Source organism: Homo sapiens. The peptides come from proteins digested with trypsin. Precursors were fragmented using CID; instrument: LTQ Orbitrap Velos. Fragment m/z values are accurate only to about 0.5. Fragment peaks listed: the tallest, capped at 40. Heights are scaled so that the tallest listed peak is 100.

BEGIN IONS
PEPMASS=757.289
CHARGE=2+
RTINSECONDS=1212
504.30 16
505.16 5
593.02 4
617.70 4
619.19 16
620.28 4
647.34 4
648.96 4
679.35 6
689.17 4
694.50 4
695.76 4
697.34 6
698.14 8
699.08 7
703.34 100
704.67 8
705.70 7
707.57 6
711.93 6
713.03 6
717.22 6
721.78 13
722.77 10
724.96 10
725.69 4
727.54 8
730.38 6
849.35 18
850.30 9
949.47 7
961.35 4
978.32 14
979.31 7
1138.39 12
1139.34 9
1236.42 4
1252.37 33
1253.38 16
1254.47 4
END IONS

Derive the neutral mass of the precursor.
Applying (m/z − 1.00728) × 2 yields 1512.563 Da.

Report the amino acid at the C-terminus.
Residue: lysine (K).

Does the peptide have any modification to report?
Yes, the following: carbamidomethylation on C2, carbamidomethylation on C4 and a heavy SILAC label on K12.

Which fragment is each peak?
{"y4+": 504.30, "y4+ iso1": 505.16, "y5+": 619.19, "y5+ iso1": 620.28, "y6-H2O+": 730.38, "y7+": 849.35, "y7+ iso1": 850.30, "y8-NH3+": 961.35, "y8+": 978.32, "y8+ iso1": 979.31, "y9+": 1138.39, "y9+ iso1": 1139.34, "y10+": 1252.37, "y10+ iso1": 1253.38}

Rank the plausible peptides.
TC(+57.02)NC(+57.02)ETEDYGEK(+8.01), probability 99%

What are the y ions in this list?
y4, y5, y7, y8, y9 and y10.

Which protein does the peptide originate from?
Heterogeneous nuclear ribonucleoprotein U (HNRNPU, Q00839), residues 388 to 399.

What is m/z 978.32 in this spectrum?
m/z 978.32 represents y8+, namely the last 8 residues (ETEDYGEK), charge 1+.